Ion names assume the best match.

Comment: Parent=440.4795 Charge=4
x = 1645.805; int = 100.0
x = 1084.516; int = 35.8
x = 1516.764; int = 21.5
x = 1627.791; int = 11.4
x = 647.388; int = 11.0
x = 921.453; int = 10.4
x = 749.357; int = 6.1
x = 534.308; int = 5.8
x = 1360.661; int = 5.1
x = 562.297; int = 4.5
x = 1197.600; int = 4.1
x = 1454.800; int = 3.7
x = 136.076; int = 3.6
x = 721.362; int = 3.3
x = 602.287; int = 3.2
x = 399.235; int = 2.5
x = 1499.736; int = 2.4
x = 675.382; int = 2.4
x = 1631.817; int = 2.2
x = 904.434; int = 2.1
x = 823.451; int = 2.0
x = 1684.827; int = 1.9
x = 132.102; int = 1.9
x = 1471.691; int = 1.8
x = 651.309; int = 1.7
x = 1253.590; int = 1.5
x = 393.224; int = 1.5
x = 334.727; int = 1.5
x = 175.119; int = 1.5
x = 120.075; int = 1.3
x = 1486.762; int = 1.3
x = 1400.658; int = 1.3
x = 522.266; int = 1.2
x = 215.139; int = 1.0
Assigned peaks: 175.119 = y1 +R, 393.224 = y3 +FA, 522.266 = y4 +E, 651.309 = y5 +E, 921.453 = y7 +NR, 1084.516 = y8 +Y, 1197.600 = y9 +I, 1360.661 = y10 +Y, 1516.764 = y11 +R, 1645.805 = y12 +E, 399.235 = b3 +LER, 562.297 = b4 +Y, 675.382 = b5 +I, 904.434 = y7-NH3, 1499.736 = y11-NH3, 1627.791 = y12-H2O, 215.139 = a2, 647.388 = a5, 136.076 = Imm-Y
Candidate sequences:
1) LERYIYNREEFAR 99%
Mods: none; Calculated monoisotopic mass: 1757.8849 Da; Precursor error: +2.3 ppm; Share of listed intensity explained: 85%; Backbone bonds with an ion: 10 of 12; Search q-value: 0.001; From protein: HLA class II histocompatibility antigen, DP beta 1 chain (HLA-DPB1, P04440); Residues: 54-66; Neutral mass: 1757.889 Da

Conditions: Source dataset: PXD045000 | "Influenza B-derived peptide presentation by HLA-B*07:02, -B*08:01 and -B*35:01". The origin of the sample is Homo sapiens. Sample conditions: strain: C1R.B*07:02; material: B-lymphoblastoid cells; genotype: transfected with HLA-B*07:02; treatment: uninfected; extract: HLA class I peptides immunopurified with W6/32 antibody; fraction: pool 5. No digest: the peptides were measured without adding a protease. Data were collected on Q Exactive.